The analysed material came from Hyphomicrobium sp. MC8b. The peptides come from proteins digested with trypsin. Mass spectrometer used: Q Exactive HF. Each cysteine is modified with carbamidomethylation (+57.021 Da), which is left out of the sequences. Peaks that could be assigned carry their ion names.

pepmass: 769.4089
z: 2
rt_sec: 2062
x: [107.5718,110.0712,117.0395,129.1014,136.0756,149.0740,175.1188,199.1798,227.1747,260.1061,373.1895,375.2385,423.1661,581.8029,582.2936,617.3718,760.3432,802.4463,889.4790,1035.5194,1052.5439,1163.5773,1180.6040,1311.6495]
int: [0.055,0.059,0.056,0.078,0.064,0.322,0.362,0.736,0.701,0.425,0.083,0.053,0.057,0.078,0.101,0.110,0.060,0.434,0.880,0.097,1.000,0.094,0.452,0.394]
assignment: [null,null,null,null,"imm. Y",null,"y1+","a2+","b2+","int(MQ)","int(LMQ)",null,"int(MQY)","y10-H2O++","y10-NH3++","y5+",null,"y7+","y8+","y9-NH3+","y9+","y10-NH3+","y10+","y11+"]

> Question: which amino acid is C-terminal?
Arginine, R.

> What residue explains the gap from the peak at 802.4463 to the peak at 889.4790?
Taking the difference yields 87.0327, in agreement with serine (S), residue mass 87.0320.

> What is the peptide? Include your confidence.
{"LLMQYSGQSNLKR": "very high, 99%"}

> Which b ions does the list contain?
b2.

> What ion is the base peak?
m/z 1052.5439 is y9+: the last 9 residues (YSGQSNLKR), charge 1+.

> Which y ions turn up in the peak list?
y1, y5, y7, y8, y9, y10 and y11.

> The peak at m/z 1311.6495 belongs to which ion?
The ion y11+ gives the peak at m/z 1311.6495; it corresponds to the last 11 residues (MQYSGQSNLKR), charge 1+.